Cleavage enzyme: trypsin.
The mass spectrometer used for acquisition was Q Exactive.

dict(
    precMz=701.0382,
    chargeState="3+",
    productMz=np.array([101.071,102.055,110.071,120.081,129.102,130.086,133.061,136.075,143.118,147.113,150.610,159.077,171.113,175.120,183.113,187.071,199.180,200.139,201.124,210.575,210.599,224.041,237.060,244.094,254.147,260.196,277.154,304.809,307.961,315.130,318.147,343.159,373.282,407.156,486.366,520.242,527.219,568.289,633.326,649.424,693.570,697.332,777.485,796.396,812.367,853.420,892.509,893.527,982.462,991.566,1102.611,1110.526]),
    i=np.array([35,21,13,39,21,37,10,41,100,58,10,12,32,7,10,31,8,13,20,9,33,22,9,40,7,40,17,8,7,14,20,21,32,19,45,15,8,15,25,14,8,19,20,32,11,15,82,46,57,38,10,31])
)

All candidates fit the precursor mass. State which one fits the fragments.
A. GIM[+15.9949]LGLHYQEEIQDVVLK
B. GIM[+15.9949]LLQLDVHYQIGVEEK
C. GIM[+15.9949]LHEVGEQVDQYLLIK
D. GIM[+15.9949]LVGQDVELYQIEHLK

The answer is C, GIM[+15.9949]LHEVGEQVDQYLLIK.

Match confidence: 99%
Matched peaks:
143.118 a2
892.509 y7
147.113 y1
982.462 b9
486.366 y4
136.075 imm Y
260.196 y2
244.094 int. DQ
991.566 y8
130.086 y1-NH3
101.071 imm Q
796.396 b7
373.282 y3
171.113 b2
187.071 int. GE
1110.526 b10
102.055 imm E
343.159 int. QVD
129.102 y1-H2O
318.147 b3
777.485 y6
697.332 b6
407.156 int. DQY
277.154 int. YL
568.289 b5
520.242 int. DQYL
853.420 b8
649.424 y5
315.130 int. GEQ
110.071 imm H
159.077 int. GE-CO
1102.611 y9-NH3
254.147 b3-CH4SO